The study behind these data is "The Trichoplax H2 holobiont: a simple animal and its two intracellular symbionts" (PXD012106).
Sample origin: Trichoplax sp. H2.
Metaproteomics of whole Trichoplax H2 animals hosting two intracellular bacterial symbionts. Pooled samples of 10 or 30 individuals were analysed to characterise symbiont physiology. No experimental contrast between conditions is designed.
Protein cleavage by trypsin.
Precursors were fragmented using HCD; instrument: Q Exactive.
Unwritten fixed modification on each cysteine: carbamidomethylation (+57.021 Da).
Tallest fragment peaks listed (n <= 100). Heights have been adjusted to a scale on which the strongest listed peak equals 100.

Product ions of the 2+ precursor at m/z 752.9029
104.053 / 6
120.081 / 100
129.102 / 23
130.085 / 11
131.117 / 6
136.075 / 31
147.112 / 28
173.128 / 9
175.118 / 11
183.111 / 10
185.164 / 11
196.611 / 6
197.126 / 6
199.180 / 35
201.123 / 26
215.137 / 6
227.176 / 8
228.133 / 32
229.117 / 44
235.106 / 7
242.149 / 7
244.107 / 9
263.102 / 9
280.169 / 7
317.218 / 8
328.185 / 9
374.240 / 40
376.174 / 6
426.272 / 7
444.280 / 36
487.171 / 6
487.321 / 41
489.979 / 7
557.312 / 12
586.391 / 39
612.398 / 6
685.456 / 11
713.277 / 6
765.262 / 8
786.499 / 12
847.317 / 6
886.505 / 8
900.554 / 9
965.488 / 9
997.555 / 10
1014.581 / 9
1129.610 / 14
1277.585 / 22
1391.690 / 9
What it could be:
- IDFDNNTVVLGGIK	high, 99%
Mods: none | Elemental formula: C67H109N17O22 | Monoisotopic mass: 1503.7933 Da | Error: -1.4 ppm | Matched intensity: 60% | Cleavages seen: 12 of 13 | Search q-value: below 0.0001
Fragment assignments: immonium F (120.081), y1-H2O (129.102), y1-NH3 (130.085), y1 (147.112), a2 (201.123), internal LGG (228.133), b2 (229.117), internal DF-CO (235.106), internal DF (263.102), y3 (317.218), y4 (374.240), y5 (487.321), y6 (586.391), y7 (685.456), y8 (786.499), y9 (900.554), y10-NH3 (997.555), y10 (1014.581), y11 (1129.610), y13 (1391.690)